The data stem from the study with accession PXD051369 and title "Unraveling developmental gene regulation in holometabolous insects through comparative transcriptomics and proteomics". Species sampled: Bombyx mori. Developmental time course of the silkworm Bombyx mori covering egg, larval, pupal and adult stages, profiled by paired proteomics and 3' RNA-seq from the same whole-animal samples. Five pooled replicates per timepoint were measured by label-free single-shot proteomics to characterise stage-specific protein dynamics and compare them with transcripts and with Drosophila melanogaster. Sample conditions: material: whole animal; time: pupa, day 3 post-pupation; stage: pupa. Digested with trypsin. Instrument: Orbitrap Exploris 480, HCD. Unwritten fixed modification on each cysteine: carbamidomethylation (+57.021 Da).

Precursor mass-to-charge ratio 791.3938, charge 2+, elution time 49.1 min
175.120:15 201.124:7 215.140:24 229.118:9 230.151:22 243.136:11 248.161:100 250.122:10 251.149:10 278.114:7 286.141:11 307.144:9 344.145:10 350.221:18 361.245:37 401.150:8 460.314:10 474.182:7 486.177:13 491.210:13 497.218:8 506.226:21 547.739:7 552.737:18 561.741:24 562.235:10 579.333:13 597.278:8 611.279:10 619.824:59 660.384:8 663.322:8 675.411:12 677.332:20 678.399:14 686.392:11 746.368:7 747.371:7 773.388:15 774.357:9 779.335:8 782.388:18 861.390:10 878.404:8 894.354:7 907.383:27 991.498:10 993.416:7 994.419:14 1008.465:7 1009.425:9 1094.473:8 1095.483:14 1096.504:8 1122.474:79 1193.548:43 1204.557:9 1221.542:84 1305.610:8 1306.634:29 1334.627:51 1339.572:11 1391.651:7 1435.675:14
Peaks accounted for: a2 = 201.124, int(LT) = 215.140, b2 = 229.118, y2-18 = 230.151, y2 = 248.161, b3 = 344.145, y3 = 361.245, y4 = 460.314, b9-18(2+) = 552.737, b9(2+) = 561.741, b10(2+) = 611.279, y10(2+) = 619.824, y6 = 675.411, y11(2+) = 677.332, parent-18(2+) = 782.388, b7 = 907.383, b8 = 994.419, a9 = 1094.473, b9 = 1122.474, a10 = 1193.548, b10 = 1221.542, a11 = 1306.634, b11 = 1334.627, b12 = 1435.675
Assignment: LDDYREDSQVLTK (prob. 99%)
Modifications: none; Calculated monoisotopic mass: 1580.7682 Da; Error: +3.1 ppm; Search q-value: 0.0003; Protein: Signal recognition particle subunit SRP68 (SRP68, Q0N2R7); Residues: 523-535; Species: Bombyx mori; Order not fixed by the main ion series: L1-D2, Y4-D7